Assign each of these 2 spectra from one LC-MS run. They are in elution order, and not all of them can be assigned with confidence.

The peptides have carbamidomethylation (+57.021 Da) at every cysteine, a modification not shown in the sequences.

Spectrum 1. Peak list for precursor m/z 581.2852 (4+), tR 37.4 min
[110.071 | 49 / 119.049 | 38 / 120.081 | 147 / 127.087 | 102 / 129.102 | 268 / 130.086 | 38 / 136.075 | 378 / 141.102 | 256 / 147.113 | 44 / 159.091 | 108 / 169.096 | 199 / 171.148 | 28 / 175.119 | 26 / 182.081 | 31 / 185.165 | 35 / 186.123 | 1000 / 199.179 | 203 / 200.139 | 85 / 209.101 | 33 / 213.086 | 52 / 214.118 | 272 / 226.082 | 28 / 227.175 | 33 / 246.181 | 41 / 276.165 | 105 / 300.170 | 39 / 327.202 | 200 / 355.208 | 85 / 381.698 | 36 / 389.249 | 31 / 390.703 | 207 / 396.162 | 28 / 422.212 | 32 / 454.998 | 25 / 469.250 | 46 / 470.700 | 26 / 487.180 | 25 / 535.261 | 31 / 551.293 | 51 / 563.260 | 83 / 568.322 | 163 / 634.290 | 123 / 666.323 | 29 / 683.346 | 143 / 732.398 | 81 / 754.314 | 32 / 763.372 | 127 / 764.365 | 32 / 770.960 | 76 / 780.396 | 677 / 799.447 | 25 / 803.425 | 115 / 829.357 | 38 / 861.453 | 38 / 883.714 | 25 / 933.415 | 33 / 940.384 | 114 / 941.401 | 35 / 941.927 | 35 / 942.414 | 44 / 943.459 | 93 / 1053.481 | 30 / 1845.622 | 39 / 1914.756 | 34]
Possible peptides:
  [+42.0106]-NVIIWGNHSSTQYPDVNHAK (probable, 90%)
Intensity explained: 43%; Source protein: Malate dehydrogenase, cytoplasmic (MDH1, P40925)
Assigned peaks: Imm-H = 110.071, y_1-H2O = 129.102, y_1-NH3 = 130.086, Imm-Y = 136.075, y_1 = 147.113, Imm-W = 159.091, y_2-H2O = 200.139, y_3 = 355.208, y_7-H2O^2 = 381.698, y_7^2 = 390.703, int. GNHS = 396.162, int. VNHA = 422.212, y_4 = 469.250, y_5-NH3 = 551.293, int. PDVNH = 563.260, y_5 = 568.322, int. PDVNHA = 634.290, y_6-NH3 = 666.323, y_6 = 683.346, y_7-NH3 = 763.372, y_7 = 780.396, y_8 = 943.459

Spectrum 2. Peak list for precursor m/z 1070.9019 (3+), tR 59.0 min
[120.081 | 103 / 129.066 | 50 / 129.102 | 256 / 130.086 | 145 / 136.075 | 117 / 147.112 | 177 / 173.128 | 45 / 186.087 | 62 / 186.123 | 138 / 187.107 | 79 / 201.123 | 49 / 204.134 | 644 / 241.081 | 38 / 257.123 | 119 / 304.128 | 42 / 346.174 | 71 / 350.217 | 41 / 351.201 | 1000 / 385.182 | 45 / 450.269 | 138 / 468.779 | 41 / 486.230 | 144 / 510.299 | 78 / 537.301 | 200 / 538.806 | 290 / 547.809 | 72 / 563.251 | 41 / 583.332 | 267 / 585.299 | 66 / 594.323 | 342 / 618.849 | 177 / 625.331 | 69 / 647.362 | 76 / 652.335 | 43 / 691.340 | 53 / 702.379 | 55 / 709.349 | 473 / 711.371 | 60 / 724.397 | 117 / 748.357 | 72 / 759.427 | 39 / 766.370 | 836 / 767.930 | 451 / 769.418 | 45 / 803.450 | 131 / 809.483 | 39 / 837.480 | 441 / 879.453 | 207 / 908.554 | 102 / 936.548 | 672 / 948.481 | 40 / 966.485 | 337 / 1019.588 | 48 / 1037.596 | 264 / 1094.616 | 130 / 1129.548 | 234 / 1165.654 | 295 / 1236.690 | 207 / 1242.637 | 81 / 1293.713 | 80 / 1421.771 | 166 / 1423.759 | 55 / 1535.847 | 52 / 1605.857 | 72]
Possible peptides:
  [+43.0058]-SEPIRVLVTGAAGQIAYSLLYSIGNGSVFGK (possible, 60%)
  something else (possible, 40%)
Assigned peaks: Imm-F = 120.081, y_1-H2O = 129.102, y_1-NH3 = 130.086, Imm-Y = 136.075, y_1 = 147.112, y_2-H2O = 186.123, y_2-NH3 = 187.107, y_2 = 204.134, int. AGQ = 257.123, y_7-NH3^2 = 346.174, y_3 = 351.201, y_4 = 450.269, y_5 = 537.301, y_6 = 594.323, y_7-NH3 = 691.340, y_8-NH3 = 748.357, b_15-H2O^2 = 759.427, y_10-NH3 = 948.481, y_14-H2O = 1423.759, b_15 = 1535.847, precursor^2 = 1605.857

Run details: Sample species: Homo sapiens. Protease used: trypsin. Spectra were acquired by HCD fragmentation.